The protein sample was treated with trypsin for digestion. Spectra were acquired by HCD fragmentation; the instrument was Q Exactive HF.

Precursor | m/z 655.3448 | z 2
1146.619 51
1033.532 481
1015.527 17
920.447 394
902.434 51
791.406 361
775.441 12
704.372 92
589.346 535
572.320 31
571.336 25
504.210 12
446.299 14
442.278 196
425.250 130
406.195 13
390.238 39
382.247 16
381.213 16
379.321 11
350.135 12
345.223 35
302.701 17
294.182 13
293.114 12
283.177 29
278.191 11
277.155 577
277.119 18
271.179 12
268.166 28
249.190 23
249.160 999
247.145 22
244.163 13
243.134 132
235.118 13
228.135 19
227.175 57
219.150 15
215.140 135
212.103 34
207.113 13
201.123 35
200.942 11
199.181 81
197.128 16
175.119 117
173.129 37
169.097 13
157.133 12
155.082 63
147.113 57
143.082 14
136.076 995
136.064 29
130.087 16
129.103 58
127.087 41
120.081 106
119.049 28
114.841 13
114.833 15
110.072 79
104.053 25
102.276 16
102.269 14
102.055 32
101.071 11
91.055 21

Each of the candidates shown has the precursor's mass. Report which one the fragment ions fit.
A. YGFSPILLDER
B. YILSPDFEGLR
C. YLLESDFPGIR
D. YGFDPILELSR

Final answer: C, YLLESDFPGIR. How many b and y ions does each candidate match? 2 for A, 7 for B, 11 for C and 2 for D.

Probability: 99%
Annotated peaks:
ion	m/z
Imm-E	102.055
Imm-F	120.081
internal PG-CO	127.087
Imm-Y	136.076
internal PG	155.082
y1	175.119
internal LL-CO	199.181
internal LE-CO	215.140
internal LL	227.175
internal LE	243.134
a2	249.160
internal PGI	268.166
y2-NH3	271.179
b2	277.155
y3	345.223
internal SDF	350.135
b3	390.238
y4-NH3	425.250
y4	442.278
y5-NH3	572.320
y5	589.346
y6	704.372
y7	791.406
y8-H2O	902.434
y8	920.447
y9-H2O	1015.527
y9	1033.532
y10	1146.619